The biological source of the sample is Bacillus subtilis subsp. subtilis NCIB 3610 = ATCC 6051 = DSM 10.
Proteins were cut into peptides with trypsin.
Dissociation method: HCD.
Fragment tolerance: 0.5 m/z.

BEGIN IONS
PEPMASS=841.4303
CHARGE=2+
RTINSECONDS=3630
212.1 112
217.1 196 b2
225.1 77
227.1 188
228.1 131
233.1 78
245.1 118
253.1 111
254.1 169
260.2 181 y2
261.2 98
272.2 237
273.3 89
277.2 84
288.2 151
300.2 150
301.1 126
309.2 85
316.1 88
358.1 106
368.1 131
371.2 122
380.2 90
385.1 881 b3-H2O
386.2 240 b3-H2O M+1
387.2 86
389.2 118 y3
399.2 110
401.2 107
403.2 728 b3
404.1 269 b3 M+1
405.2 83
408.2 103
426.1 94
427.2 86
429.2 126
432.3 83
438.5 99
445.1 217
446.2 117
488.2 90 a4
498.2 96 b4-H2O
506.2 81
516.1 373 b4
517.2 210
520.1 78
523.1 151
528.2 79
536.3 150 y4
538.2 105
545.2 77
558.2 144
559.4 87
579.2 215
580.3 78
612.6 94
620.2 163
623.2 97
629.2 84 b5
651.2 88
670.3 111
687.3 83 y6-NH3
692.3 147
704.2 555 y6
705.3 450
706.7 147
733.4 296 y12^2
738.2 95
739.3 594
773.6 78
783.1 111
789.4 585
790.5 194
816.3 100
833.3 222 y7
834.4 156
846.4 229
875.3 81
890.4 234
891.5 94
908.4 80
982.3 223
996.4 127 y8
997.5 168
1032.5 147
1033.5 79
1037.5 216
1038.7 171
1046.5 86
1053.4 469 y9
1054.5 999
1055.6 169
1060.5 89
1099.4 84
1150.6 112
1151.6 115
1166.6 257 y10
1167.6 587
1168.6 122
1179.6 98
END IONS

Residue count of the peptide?
14 residues.

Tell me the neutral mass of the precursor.
1680.846 Da; that is (m/z − 1.00728) times 2.

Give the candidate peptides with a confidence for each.
DTWLLGYEPAFELK
Confidence: very high